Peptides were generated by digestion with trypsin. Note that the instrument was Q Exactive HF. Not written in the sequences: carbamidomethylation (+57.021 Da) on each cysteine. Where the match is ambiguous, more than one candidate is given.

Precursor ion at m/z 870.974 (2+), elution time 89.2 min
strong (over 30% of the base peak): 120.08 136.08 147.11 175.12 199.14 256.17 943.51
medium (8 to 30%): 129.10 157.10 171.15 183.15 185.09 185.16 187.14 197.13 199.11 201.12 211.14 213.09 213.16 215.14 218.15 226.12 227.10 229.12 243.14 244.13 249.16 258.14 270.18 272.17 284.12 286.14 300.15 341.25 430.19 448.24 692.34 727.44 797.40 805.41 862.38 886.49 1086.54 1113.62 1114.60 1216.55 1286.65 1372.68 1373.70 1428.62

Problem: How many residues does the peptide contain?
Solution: It has 18 residues.

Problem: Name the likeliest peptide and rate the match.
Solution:
- VGVISGDGIGPEIVTEAK - 99%

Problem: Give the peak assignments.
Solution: b(3) 256.17 | y(9) 943.51 | y(1) 147.11 | y(11) 1113.62 | y(4) 448.24 | y(2) 218.15 | a(2) 129.10 | y(2)-NH3 201.12 | y(8) 886.49 | b(2) 157.10 | internal ISG 258.14 | internal GPE 284.12 | internal DGI 286.14 | internal GVI 270.18

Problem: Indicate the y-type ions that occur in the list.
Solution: y1, y2, y4, y8, y9 and y11.